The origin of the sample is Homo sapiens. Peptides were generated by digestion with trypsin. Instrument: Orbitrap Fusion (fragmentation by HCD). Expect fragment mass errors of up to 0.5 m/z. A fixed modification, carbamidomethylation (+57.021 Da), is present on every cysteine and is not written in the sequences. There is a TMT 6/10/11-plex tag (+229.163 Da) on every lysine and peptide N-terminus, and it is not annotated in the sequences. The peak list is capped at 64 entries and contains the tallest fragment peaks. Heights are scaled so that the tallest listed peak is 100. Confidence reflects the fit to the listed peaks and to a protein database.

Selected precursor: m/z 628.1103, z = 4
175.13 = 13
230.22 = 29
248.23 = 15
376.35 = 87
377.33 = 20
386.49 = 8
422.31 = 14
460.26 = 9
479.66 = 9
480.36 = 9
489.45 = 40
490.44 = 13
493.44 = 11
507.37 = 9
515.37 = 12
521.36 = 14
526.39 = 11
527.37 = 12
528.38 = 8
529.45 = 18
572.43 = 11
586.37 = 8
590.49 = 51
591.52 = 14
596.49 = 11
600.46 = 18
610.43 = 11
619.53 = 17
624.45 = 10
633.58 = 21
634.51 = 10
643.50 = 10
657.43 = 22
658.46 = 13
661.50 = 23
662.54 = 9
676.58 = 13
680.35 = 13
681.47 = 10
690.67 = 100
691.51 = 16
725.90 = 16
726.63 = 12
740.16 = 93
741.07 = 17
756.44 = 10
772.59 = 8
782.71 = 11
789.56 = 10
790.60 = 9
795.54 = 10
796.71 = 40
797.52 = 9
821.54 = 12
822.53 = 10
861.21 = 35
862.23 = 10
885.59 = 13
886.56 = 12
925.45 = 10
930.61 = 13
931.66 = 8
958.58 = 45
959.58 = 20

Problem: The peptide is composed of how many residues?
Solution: The peptide has 18 residues.

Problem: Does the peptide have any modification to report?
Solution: No reportable modification.

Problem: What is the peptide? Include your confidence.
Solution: YNLNSHPPLNVLEQATIK
Confidence: very high
Other candidates: none close

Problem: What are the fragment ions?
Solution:
y1	376.35
y1 13C	377.33
y5-H2O++	386.49
y2	489.45
y2 13C	490.44
b2	507.37
y3-H2O	572.43
y3	590.49
y3 13C	591.52
b9++	633.58
y4-H2O	643.50
y4	661.50
y4 13C	662.54
b10++	690.67
b11++	740.16
y5-NH3	772.59
y5	789.56
b12++	796.71
b5	821.54
b13++	861.21
a6	930.61
b6	958.58
b6 13C	959.58

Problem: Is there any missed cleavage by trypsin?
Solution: Missed sites: 0.

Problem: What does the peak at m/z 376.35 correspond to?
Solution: The identity of the m/z 376.35 peak is y1: the last residue (K), charge 1+.

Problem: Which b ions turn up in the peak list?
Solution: b2, b5, b6, b9, b10, b11, b12 and b13.